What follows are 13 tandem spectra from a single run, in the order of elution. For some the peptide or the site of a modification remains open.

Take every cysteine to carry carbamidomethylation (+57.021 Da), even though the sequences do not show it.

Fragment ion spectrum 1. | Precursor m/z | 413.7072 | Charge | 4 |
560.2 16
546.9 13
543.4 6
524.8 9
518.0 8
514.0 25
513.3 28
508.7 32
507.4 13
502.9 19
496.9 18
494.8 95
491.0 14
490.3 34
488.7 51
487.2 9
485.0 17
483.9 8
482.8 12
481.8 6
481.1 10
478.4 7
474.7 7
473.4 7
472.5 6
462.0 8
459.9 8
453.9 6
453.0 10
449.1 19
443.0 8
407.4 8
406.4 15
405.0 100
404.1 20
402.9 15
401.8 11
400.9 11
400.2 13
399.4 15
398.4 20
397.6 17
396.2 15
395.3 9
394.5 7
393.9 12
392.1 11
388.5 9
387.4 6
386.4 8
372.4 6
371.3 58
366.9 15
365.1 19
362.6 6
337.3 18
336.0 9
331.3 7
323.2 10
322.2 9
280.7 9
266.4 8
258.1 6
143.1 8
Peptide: GLHDHLGQSTGHHQK
Certainty: firm, 99%
Alternative assignments: none
Calculated monoisotopic mass: 1650.7975 Da | Precursor mass error: +1.3 ppm | Share of listed intensity explained: 19% | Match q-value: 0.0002 | Cleavage: one end was not made by the enzyme
Assigned peaks:
y_2-NH3: 258.1
b_6++: 337.3
y_8++: 462.0
b_9++: 473.4
y_9++: 490.3
y_13+++: 494.8
y_10++: 546.9
b_5: 560.2

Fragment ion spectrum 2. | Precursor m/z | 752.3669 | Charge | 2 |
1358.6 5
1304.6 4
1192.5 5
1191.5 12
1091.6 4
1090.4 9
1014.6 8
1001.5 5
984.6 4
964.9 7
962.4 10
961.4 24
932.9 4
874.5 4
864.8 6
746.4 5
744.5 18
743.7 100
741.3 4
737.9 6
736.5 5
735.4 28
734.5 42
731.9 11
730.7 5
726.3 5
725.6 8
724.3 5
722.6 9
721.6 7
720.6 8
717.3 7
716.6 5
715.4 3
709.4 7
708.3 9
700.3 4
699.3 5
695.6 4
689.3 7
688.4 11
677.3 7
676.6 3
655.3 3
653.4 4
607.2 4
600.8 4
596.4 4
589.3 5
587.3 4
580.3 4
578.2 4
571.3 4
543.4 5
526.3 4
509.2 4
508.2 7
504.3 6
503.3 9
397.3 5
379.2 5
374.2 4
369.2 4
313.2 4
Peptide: QALTESQNEELNK
Certainty: firm, 99%
Alternative assignments: none
Calculated monoisotopic mass: 1502.7213 Da | Precursor mass error: -1.3 ppm | Share of listed intensity explained: 44% | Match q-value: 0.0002 | Cleavage: one end was not made by the enzyme
Assigned peaks:
b_3: 313.2
y_3: 374.2
b_4-NH3: 397.3
y_4: 503.3
b_5-NH3: 526.3
b_5: 543.4
y_10++: 596.4
y_12++: 688.4
b_7-NH3: 741.3
precursor-H2O++: 743.7
y_6: 746.4
y_7: 874.5
y_8: 961.4
y_8 13C: 962.4
b_9: 1001.5
y_9: 1090.4
y_9 13C: 1091.6
y_10: 1191.5
y_10 13C: 1192.5
y_11: 1304.6
y_12-NH3: 1358.6

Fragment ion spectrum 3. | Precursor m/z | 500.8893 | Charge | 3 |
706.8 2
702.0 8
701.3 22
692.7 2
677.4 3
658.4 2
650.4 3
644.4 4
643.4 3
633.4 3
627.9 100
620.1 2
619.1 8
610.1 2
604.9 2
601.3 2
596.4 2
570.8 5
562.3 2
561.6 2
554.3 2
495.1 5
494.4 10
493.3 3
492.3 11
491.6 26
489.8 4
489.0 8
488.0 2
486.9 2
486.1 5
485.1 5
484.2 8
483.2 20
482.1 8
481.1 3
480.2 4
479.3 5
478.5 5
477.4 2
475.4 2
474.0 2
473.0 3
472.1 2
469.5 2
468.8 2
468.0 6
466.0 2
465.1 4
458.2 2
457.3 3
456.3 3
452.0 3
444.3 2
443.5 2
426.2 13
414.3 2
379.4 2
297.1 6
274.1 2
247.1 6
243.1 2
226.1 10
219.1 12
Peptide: VFNQCSHLTEHE
Certainty: firm, 99%
Alternative assignments: none
Calculated monoisotopic mass: 1499.6463 Da | Precursor mass error: -0.2 ppm | Share of listed intensity explained: 31% | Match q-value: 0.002 | Cleavage: one end was not made by the enzyme
Assigned peaks:
b_4: 489.0
y_10++ or y_5: 627.9
y_11++: 701.3

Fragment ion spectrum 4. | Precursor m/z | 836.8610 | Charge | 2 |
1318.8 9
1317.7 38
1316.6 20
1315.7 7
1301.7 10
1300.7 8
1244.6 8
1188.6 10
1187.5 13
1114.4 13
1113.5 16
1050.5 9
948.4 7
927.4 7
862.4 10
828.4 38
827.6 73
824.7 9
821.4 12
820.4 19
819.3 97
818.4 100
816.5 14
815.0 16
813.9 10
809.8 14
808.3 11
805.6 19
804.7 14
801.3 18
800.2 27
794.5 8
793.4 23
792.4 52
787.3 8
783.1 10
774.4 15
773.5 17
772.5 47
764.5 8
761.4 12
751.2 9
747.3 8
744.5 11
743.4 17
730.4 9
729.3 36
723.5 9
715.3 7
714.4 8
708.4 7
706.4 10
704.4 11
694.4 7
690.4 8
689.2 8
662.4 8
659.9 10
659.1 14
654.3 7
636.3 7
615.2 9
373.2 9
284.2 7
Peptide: WGQGGPCNSPGSDTPR
Certainty: firm, 99%
Alternative assignments: none
Calculated monoisotopic mass: 1671.7060 Da | Precursor mass error: +0.9 ppm | Share of listed intensity explained: 19% | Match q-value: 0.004 | Cleavage: one end was not made by the enzyme
Assigned peaks:
y_3: 373.2
y_7: 729.3
y_7 13C: 730.4
b_7: 743.4
y_8: 816.5
precursor-H2O++: 827.6
b_9-NH3: 927.4
y_11: 1187.5
y_11 13C: 1188.6
y_12: 1244.6
b_13: 1300.7
y_13: 1301.7

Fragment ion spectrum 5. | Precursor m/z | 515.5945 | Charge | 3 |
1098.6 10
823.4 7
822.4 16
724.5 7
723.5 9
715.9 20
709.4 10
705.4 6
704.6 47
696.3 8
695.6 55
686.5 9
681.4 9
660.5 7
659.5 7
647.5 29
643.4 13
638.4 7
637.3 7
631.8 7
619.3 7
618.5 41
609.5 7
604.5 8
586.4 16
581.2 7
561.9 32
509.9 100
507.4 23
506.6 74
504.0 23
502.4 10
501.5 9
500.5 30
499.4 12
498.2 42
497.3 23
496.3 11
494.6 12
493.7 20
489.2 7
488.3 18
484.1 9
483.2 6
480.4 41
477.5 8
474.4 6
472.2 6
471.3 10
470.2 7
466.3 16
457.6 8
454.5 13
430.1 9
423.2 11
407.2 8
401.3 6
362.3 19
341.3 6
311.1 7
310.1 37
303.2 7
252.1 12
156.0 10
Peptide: HNTVEQLHYIPGH
Certainty: firm, 99%
Alternative assignments: none
Calculated monoisotopic mass: 1543.7532 Da | Precursor mass error: +5.5 ppm | Share of listed intensity explained: 50% | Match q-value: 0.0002 | Cleavage: one end was not made by the enzyme
Assigned peaks:
y_1: 156.0
b_2: 252.1
y_3: 310.1
y_6++: 362.3
y_4: 423.2
y_12+++: 470.2
b_8-H2O++: 471.3
b_8++: 480.4
precursor-H2O+++: 509.9
b_9++: 561.9
b_5: 581.2
y_5: 586.4
b_10-H2O++: 609.5
b_10++: 618.5
y_11-H2O++: 638.4
y_11++: 647.5
b_12-H2O++: 686.5
b_12++: 695.6
y_12++: 704.6
b_6: 709.4
y_6: 723.5
b_7: 822.4
b_7 13C: 823.4

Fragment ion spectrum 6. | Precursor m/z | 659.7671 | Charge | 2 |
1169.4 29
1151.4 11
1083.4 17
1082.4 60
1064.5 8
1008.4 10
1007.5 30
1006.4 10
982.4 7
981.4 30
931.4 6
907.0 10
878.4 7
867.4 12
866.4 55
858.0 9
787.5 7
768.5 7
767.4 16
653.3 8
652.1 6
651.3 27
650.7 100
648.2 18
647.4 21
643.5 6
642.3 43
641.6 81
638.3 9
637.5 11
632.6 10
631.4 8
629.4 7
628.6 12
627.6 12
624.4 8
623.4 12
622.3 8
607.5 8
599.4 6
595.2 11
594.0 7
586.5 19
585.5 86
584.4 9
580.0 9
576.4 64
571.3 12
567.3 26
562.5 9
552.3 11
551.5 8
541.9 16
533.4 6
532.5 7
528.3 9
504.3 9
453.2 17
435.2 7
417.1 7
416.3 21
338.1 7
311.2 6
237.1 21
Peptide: SYHYSEVDTSM
Certainty: firm, 99%
Alternative assignments: none
Calculated monoisotopic mass: 1317.5183 Da | Precursor mass error: +1.0 ppm | Share of listed intensity explained: 50% | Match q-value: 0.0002 | Cleavage: one end was not made by the enzyme
Assigned peaks:
y_2: 237.1
y_3: 338.1
y_4-H2O: 435.2
y_4: 453.2
b_9++: 541.9
y_5: 552.3
b_10-H2O++: 576.4
b_10++: 585.5
precursor-H2O++: 650.7
b_6: 767.4
b_7: 866.4
b_7 13C: 867.4
y_8: 931.4
b_8: 981.4
b_8 13C: 982.4
b_9-H2O: 1064.5
b_9: 1082.4
b_9 13C: 1083.4
b_10-H2O: 1151.4
b_10: 1169.4

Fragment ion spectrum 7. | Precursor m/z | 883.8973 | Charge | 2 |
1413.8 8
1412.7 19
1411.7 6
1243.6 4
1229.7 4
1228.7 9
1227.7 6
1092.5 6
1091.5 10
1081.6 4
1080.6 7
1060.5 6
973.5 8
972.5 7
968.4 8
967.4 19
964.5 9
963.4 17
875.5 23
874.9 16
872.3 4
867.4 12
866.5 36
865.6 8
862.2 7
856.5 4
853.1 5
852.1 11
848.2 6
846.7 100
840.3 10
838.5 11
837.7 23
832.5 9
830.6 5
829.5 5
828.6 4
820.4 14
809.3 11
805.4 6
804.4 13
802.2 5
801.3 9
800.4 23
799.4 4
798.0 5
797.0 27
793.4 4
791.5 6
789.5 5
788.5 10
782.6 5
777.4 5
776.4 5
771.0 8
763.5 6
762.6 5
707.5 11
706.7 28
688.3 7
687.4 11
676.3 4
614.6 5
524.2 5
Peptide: HIDSAYLYQNEEEVG
Certainty: firm, 99%
Alternative assignments: none
Calculated monoisotopic mass: 1765.7795 Da | Precursor mass error: +0.3 ppm | Share of listed intensity explained: 42% | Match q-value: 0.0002 | Cleavage: one end was not made by the enzyme
Assigned peaks:
b_5: 524.2
y_6: 676.3
b_6: 687.4
b_13++: 797.0
b_7: 800.4
b_7 13C: 801.3
y_7: 804.4
y_7 13C: 805.4
b_14++: 846.7
precursor-H2O++: 874.9
b_8: 963.4
b_8 13C: 964.5
y_8: 967.4
y_8 13C: 968.4
y_9: 1080.6
y_9 13C: 1081.6
b_9: 1091.5
b_9 13C: 1092.5
y_10: 1243.6

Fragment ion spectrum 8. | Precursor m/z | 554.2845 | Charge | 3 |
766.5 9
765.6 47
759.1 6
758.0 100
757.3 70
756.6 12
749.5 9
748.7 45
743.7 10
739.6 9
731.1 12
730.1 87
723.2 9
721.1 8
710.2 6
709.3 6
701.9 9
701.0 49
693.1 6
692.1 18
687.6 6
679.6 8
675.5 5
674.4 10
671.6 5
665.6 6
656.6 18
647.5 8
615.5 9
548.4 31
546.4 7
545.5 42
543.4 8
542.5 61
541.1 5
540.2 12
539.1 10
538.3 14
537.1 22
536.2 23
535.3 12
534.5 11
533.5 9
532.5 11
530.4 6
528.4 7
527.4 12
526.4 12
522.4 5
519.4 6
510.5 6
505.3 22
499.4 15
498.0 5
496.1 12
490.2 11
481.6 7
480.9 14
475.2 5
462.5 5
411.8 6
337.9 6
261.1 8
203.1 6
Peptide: MATQGHLTFKDVAIE
Certainty: firm, 99%
Alternative assignments: none
Calculated monoisotopic mass: 1659.8290 Da | Precursor mass error: +1.6 ppm | Share of listed intensity explained: 38% | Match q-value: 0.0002 | Cleavage: one end was not made by the enzyme
Assigned peaks:
b_2: 203.1
y_2: 261.1
precursor-H2O+++: 548.4
y_11++: 615.5
b_12++: 665.6
y_6: 674.4
y_6 13C: 675.5
y_12++: 679.6
b_13-H2O++: 692.1
b_13++: 701.0
y_13++: 730.1
b_14-H2O++: 748.7
b_14++: 757.3
y_14++: 765.6

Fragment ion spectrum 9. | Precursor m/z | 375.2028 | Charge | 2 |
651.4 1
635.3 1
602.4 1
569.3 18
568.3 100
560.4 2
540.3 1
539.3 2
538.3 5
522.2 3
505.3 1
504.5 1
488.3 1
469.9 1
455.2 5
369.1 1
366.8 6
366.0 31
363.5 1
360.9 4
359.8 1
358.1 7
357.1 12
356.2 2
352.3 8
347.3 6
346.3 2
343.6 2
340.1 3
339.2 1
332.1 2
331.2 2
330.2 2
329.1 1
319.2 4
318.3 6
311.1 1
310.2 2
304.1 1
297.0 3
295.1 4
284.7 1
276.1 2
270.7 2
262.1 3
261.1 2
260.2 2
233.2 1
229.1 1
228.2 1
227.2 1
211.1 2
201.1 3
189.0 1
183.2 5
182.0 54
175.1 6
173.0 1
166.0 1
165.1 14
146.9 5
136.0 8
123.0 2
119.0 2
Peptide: LM[Oxidation]GAVSR
Certainty: speculative, 35%
Alternative assignments: GGLRPSY (speculative, 5%); GGLLM[Oxidation]SR (speculative, 5%)
The evidence is split between these peptides.
Assigned peaks under the best match:
y_1: 175.1
b_2: 261.1
y_2: 262.1
b_3: 318.3
precursor-H2O++: 366.0

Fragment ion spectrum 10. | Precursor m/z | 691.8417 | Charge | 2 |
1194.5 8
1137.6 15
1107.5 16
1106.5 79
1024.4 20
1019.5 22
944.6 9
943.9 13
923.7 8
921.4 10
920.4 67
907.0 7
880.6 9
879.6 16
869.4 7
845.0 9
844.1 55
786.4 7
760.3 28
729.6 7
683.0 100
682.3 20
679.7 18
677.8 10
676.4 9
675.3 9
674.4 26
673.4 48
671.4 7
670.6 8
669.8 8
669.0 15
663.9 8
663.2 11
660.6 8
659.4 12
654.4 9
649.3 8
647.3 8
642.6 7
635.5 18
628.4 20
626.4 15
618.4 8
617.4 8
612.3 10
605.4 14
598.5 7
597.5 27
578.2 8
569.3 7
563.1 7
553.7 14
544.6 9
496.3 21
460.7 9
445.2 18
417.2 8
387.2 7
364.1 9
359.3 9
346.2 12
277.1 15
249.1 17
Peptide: LYSVCYTHIGGL
Certainty: firm, 99%
Alternative assignments: none
Calculated monoisotopic mass: 1381.6700 Da | Precursor mass error: -0.8 ppm | Share of listed intensity explained: 55% | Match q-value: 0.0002 | Cleavage: one end was not made by the enzyme
Assigned peaks:
a_2: 249.1
b_2: 277.1
b_3-H2O: 346.2
y_4: 359.3
b_3: 364.1
b_4-H2O: 445.2
y_8++: 460.7
y_5: 496.3
y_10++: 553.7
b_9++: 569.3
y_6: 597.5
y_6 13C: 598.5
b_11++ or y_11-H2O++: 626.4
y_11++: 635.5
precursor-H2O++: 683.0
y_7: 760.3
b_6: 786.4
b_7-H2O: 869.4
y_8: 920.4
y_8 13C: 921.4
y_9: 1019.5
b_8: 1024.4
y_10: 1106.5
y_10 13C: 1107.5
b_9: 1137.6
b_10: 1194.5

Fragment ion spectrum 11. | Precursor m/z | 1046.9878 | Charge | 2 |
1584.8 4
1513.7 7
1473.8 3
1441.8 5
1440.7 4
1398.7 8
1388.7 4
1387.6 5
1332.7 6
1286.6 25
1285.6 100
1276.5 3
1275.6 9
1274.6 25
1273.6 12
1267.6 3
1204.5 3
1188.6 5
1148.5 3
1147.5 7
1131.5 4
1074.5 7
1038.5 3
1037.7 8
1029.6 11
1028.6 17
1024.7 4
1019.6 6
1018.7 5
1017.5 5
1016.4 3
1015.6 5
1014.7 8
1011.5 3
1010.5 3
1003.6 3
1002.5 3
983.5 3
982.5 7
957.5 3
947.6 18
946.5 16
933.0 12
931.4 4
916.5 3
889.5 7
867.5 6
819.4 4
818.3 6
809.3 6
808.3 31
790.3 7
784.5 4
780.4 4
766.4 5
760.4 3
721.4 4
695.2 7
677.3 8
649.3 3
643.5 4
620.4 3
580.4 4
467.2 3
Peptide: DIMGYDLPGGGAGPATEACLK
Certainty: firm, 99%
Alternative assignments: none
Calculated monoisotopic mass: 2091.9605 Da | Precursor mass error: +0.2 ppm | Share of listed intensity explained: 63% | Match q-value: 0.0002 | Cleavage: one end was not made by the enzyme
Assigned peaks:
b_5: 580.4
y_5: 620.4
y_14++: 643.5
b_6-H2O: 677.3
b_6: 695.2
y_6: 721.4
a_7: 780.4
b_7-H2O: 790.3
b_7: 808.3
b_7 13C: 809.3
y_18++: 867.5
y_8: 889.5
y_19++: 933.0
y_9: 946.5
y_10: 1017.5
b_10: 1019.6
precursor-H2O++: 1037.7
y_11: 1074.5
y_12: 1131.5
b_12: 1147.5
b_12 13C: 1148.5
y_13: 1188.6
b_13: 1204.5
y_14-H2O: 1267.6
a_14: 1273.6
y_14: 1285.6
y_14 13C: 1286.6
y_15: 1398.7
b_16: 1473.8
y_16: 1513.7
b_17-H2O: 1584.8

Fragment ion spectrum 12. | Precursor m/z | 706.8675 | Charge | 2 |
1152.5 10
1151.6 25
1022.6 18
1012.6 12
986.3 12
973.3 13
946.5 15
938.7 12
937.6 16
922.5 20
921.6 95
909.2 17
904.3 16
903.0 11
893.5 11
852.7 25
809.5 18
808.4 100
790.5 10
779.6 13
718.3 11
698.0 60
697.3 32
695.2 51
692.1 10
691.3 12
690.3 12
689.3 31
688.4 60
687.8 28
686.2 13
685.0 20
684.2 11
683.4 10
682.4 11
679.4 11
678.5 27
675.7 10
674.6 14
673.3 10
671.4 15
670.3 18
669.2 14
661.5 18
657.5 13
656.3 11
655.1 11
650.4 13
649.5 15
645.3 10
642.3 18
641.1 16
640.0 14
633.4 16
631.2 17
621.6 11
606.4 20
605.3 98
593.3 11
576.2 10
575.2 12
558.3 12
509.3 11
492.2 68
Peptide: ALPGGLDAIITEGGE
Certainty: good, 90%
Alternative assignments: none
Calculated monoisotopic mass: 1411.7195 Da | Precursor mass error: +0.7 ppm | Share of listed intensity explained: 40% | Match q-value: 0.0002 | Cleavage: one end was not made by the enzyme
Assigned peaks:
y_5: 492.2
b_6: 509.3
y_6: 605.3
y_6 13C: 606.4
precursor-H2O++: 698.0
y_7: 718.3
b_9: 808.4
b_9 13C: 809.5
b_10: 921.6
b_10 13C: 922.5
b_11: 1022.6
b_12: 1151.6
b_12 13C: 1152.5

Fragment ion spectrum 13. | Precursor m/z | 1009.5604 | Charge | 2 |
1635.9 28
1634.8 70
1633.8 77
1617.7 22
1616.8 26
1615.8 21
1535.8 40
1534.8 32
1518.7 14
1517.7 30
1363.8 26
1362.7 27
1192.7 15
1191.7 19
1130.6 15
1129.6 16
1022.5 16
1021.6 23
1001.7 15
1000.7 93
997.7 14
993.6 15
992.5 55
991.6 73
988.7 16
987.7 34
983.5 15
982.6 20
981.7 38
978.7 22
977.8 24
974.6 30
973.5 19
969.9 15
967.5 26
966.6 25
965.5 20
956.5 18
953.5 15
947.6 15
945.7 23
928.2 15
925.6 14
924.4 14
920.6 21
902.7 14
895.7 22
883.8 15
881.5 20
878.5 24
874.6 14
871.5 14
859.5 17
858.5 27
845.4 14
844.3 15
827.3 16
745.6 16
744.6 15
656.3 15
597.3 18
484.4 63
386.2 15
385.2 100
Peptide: IVAAETAGNGLYNFIVPLR
Certainty: firm, 99%
Alternative assignments: none
Calculated monoisotopic mass: 2017.0997 Da | Precursor mass error: +3.3 ppm | Share of listed intensity explained: 46% | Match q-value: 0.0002 | Cleavage: one end was not made by the enzyme
Assigned peaks:
y_3: 385.2
y_3 13C: 386.2
y_4: 484.4
y_5: 597.3
b_7: 656.3
y_6: 744.6
b_9: 827.3
y_7: 858.5
y_7 13C: 859.5
b_11: 997.7
precursor-H2O++: 1000.7
y_8: 1021.6
y_8 13C: 1022.5
y_10: 1191.7
y_10 13C: 1192.7
y_12: 1362.7
y_12 13C: 1363.8
y_14: 1534.8
b_16-H2O: 1615.8
b_16-NH3: 1616.8
b_16-NH3 13C: 1617.7
b_16: 1633.8
b_16 13C: 1634.8

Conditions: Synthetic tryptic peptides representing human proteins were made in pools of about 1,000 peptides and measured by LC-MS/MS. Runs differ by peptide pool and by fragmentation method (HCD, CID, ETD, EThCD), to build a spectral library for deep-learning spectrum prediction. Instrument: Orbitrap Fusion ETD; fragmentation: CID. Fragment m/z values are accurate only to about 0.5. Origin: chemical peptide synthesis.